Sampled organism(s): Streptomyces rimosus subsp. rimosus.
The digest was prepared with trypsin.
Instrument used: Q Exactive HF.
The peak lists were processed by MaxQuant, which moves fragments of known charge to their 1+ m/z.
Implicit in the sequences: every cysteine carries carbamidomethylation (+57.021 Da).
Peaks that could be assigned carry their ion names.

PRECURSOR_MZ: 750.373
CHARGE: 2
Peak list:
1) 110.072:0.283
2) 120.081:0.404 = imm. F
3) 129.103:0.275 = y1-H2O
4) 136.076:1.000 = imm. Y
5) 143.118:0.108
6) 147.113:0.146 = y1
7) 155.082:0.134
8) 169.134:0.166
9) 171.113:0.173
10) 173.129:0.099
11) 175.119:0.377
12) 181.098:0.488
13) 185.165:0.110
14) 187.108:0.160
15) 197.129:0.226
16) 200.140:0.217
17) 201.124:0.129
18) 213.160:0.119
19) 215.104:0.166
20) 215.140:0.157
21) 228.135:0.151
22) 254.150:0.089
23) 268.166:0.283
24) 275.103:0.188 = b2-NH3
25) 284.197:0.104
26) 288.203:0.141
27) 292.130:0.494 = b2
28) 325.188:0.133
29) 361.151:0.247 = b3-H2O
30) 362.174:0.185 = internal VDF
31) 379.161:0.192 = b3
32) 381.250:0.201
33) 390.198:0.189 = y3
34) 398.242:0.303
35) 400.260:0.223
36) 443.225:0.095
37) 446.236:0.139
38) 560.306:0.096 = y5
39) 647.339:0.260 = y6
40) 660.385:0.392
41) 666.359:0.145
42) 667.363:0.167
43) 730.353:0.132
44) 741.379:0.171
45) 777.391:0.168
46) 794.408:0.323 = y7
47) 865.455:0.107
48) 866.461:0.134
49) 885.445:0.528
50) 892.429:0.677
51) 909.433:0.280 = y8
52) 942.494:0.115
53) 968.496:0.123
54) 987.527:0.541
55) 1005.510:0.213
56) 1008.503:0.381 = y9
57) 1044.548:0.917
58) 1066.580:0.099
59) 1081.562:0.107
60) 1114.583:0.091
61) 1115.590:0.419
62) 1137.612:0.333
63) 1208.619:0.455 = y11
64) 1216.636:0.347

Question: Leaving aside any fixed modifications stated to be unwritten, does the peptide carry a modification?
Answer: No.

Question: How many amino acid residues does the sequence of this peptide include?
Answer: The peptide is 13 residues long.

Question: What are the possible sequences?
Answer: YQSIVDFSGINEK (confident)